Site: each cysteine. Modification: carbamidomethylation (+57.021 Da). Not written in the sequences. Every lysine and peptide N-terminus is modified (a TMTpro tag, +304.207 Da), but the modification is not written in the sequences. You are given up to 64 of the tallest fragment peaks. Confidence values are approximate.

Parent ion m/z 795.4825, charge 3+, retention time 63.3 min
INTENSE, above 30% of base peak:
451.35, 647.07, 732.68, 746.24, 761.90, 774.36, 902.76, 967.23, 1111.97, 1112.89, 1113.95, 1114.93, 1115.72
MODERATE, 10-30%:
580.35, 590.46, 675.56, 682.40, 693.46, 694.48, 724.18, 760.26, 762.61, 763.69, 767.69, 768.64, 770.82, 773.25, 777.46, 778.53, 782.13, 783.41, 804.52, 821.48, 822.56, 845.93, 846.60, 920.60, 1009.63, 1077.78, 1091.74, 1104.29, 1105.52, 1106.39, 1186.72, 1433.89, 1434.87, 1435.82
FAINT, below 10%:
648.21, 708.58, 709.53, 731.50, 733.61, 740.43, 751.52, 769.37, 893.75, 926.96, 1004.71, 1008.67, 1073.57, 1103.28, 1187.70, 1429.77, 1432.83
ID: ALKEEIGNVQLEK via the M+1 peak
Certainty: strong
PTMs: only the fixed ones | Intensity explained: 33% | Bond coverage: 9 of 12 | Protein: Kinectin (KTN1, Q86UP2) | Position in protein: 840-852 | Taxon: Homo sapiens | Observed mass: 2383.426 Da (M+1 peak) | Order not fixed by the main ion series: L2-E5
Fragment annotation:
451.35,y1 +K
580.35,y2 +E
693.46,y3 +L
821.48,y4 +Q
920.60,y5 +V
1091.74,y7 +GN
1004.71,y12^2
590.46,b5^2
647.07,b6^2 +I
675.56,b7^2 +G
732.68,b8^2 +N
782.13,b9^2 +V
845.93,b10^2 +Q
902.76,b11^2 +L
967.23,b12^2 +E
804.52,y4-NH3
893.75,b11-H2O^2 or a3
694.48,y3+i
822.56,y4+i

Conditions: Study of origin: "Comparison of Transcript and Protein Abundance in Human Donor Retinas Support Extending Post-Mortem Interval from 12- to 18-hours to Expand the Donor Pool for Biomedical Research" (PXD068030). The sample was prepared from Homo sapiens. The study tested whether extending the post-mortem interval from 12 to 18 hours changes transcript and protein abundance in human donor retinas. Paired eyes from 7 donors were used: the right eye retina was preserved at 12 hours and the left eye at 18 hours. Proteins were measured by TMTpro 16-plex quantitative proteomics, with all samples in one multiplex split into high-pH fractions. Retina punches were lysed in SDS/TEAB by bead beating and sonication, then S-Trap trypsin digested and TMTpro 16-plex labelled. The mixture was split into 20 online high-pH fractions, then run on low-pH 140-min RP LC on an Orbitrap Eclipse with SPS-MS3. The sample: material: retina (macular punch inferior to fovea); mixed in multiplex: post-mortem interval 12 h and 18 h, 7 donors; fraction: high pH fraction 29% acetonitrile. enzyme=trypsin. Tandem mass spectra were obtained on Orbitrap Eclipse by means of CID fragmentation. Fragment m/z values are accurate only to about 0.5.